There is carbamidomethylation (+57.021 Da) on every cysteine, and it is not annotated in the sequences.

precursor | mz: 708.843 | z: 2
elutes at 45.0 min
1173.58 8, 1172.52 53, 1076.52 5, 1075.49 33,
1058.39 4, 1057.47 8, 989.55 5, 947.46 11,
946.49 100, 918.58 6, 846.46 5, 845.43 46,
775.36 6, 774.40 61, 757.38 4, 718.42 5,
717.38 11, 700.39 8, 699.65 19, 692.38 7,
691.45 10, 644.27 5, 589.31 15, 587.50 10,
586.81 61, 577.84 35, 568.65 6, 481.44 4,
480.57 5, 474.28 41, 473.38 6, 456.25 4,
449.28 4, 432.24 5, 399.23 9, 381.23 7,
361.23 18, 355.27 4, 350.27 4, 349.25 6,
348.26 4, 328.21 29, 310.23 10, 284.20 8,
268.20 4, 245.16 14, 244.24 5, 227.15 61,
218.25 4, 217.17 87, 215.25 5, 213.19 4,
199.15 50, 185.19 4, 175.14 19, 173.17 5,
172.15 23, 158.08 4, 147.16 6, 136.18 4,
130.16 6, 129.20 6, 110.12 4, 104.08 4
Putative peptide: MIPETAGQDIGER
Confidence: 0.99
Calculated mass: 1415.6715 Da; Share of listed intensity explained: 71%; Backbone bonds with an ion: 10 of 12; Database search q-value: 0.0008; Protein: Putative virion structural protein 24 (SPN3US_0255, G5DEZ8); Neutral mass: 1415.671 Da; Peptide ends: one end was not made by the enzyme
Matched peaks: y(1)-NH3 (158.08) | y(1) (175.14) | a(2) (217.17) | b(2)-H2O (227.15) | b(2) (245.16) | y(3) (361.23) | y(4)-H2O (456.25) | y(4) (474.28) | y(11)-H2O(2+) (577.84) | y(11)(2+) (586.81) | y(5) (589.31) | parent-H2O(2+) (699.65) | y(6) (717.38) | y(6) M+1 (718.42) | y(7)-NH3 (757.38) | y(7) (774.40) | y(7) M+1 (775.36) | y(8) (845.43) | y(8) M+1 (846.46) | y(9) (946.49) | y(9) M+1 (947.46) | y(10)-H2O (1057.47) | y(10) (1075.49) | y(10) M+1 (1076.52) | y(11) (1172.52) | y(11) M+1 (1173.58)

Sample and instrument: In terms of species, the sample is from Salmonella phage SPN3US. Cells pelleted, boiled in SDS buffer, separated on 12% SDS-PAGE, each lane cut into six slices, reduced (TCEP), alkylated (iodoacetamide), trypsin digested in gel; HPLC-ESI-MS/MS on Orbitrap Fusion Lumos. Sample details: material: cells; medium: M9CA medium with glucose. Proteins were digested with trypsin. Measured on Orbitrap Fusion Lumos. Fragment tolerance: 0.5 m/z.